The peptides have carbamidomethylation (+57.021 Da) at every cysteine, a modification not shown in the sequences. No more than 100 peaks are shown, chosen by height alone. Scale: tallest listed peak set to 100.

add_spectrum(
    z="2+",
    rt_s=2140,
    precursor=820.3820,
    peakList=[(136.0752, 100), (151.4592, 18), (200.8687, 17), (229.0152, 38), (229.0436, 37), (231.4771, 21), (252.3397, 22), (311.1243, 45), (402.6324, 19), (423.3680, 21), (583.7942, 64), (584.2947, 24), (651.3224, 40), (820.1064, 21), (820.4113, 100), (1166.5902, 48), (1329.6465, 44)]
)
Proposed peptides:
  KTTRTSDVGGYYYE	60%
Precursor neutral mass: 1638.749 Da
Fragment matches: 311.1243 (y2), 1166.5902 (b11), 583.7942 (b11^2), 1329.6465 (b12), 136.0752 (imm. Y), 584.2947 (b11^2 iso1)

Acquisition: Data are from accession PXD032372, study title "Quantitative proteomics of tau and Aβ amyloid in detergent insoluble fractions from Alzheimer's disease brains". The material is from Homo sapiens. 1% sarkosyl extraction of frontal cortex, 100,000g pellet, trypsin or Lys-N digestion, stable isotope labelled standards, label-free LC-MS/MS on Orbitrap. Experimental condition: material: frontal cortex; clinical group: Alzheimer's disease. The enzyme used for digestion was Lys-N. The spectra come from Orbitrap Eclipse, and fragmentation was by HCD.